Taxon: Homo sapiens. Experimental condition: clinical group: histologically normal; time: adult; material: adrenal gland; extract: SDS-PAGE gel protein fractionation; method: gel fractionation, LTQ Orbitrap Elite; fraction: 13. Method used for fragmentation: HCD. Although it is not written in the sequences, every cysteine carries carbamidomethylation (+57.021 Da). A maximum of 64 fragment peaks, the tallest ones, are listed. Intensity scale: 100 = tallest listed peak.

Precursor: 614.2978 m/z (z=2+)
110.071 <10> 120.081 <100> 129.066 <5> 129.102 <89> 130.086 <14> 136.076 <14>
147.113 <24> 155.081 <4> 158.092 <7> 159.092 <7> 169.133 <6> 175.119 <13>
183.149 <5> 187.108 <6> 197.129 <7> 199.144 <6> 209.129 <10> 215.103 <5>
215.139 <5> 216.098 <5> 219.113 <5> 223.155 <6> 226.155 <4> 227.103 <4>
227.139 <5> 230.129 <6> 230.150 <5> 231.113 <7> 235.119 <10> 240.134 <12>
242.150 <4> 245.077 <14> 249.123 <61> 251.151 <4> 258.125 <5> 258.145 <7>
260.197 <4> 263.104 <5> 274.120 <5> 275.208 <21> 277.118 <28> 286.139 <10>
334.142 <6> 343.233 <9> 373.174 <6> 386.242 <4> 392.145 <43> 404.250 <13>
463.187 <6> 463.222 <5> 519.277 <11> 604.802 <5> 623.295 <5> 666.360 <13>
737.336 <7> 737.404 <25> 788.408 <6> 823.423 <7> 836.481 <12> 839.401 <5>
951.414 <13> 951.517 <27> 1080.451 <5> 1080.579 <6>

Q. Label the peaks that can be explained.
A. [(120.081, "imm F"), (129.102, "y(1)-H2O"), (130.086, "y(1)-NH3"), (147.113, "y(1)"), (249.123, "a(2)"), (275.208, "y(2)"), (277.118, "b(2)"), (286.139, "internal-DVA"), (334.142, "internal-AFD"), (373.174, "internal-DEK"), (386.242, "y(3)-H2O"), (392.145, "b(3)"), (404.250, "y(3)"), (519.277, "y(4)")]

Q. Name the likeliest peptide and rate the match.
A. FEDVAFDEKK
ID confidence: confident

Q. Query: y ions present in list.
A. y1, y2, y3 and y4.